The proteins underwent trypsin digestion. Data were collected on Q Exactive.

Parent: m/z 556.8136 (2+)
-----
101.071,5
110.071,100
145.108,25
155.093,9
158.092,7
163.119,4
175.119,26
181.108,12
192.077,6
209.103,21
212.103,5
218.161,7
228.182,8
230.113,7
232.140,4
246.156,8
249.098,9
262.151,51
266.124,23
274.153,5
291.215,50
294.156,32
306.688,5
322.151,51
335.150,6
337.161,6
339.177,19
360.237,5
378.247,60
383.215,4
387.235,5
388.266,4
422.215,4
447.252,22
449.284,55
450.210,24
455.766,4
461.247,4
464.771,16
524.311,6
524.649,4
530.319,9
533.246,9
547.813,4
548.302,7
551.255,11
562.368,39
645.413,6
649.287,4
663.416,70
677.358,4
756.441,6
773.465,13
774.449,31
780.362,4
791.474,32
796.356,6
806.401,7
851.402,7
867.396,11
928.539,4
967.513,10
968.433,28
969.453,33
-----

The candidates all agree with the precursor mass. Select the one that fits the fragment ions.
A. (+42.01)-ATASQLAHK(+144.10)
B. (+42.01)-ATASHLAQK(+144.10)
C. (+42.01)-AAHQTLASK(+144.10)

Option C: (+42.01)-AAHQTLASK(+144.10). b and y ions matched: 1 for A, 1 for B and 11 for C.

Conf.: very strong
Annotation: {"immonium Q": 101.071, "immonium H": 110.071, "tag ion": 145.108, "AH-CO internal": 181.108, "AH internal": 209.103, "QT-H2O internal": 212.103, "QT internal": 230.113, "HQ internal": 266.124, "y1": 291.215, "a3": 294.156, "b3": 322.151, "AHQ internal": 337.161, "y2-H2O": 360.237, "y2": 378.247, "y6-H2O++": 387.235, "a4": 422.215, "y3": 449.284, "b4": 450.210, "y7-H2O++": 455.766, "y7++": 464.771, "b5-H2O": 533.246, "precursor-H2O++": 547.813, "precursor-NH3++": 548.302, "b5": 551.255, "y4": 562.368, "y5": 663.416, "y6-H2O": 773.465, "y6-NH3": 774.449, "y6": 791.474, "y7": 928.539}